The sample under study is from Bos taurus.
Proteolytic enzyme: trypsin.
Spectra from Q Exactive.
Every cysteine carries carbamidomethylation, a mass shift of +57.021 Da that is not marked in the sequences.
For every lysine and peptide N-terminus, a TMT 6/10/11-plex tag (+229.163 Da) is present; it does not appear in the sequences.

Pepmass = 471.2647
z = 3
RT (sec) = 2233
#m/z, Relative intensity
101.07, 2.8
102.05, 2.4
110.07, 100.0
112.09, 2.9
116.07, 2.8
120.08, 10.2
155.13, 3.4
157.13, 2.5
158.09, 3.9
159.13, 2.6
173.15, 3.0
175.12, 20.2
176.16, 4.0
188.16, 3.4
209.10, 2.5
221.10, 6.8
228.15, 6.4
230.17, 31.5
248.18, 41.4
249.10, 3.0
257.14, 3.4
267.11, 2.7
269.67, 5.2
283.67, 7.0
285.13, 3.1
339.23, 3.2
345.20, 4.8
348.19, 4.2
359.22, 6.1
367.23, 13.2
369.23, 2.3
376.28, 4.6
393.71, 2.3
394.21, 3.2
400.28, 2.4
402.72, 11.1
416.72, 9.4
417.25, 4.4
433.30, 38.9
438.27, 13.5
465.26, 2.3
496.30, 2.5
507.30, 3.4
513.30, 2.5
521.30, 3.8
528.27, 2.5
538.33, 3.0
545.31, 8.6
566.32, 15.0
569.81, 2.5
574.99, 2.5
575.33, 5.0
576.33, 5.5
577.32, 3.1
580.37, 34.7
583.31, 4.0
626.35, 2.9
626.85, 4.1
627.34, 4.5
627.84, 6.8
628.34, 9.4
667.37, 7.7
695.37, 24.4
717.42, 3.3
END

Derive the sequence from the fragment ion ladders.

The precursor has m/z 471.2647 and charge 3+, which gives a neutral mass of 1410.772 Da.

y series | from C-terminus | start H2O + H+ (19.018):
y1 376.28: +357.26 = K(+229.16)
y2 433.30: +57.02 = G
y3 580.37: +147.07 = F
y4 717.42: +137.05 = H
Final y -> MH+: 694.36 = an open gap

b ladder from the N-terminus, baseline proton = 1.007:
b1 367.23: +366.22 = H with the terminal +229.16
b2 438.27: +71.04 = A
b3 566.32: +128.05 = Q
b4 695.37: +129.05 = E

Record: peptide HAQEHFGK, matched; mass 1410.777 Da, calculated.

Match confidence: confident, 99%
Assigned peaks: imm. H 110.07, y2 433.30, y3 580.37, whole tag 230.17, b4 695.37, b3 566.32, b2 438.27, b1 367.23, imm. F 120.08, b5^2 416.72, a4 667.37, b3^2 283.67, y4^2 359.22, y1 376.28, b4^2 348.19, internal-HF-CO 257.14, y4 717.42, a1 339.23, internal-HF 285.13, a3 538.33, internal-EH-H2O 249.10, imm. Q 101.07, internal-EH 267.11, imm. E 102.05, precursor-H2O^3 465.26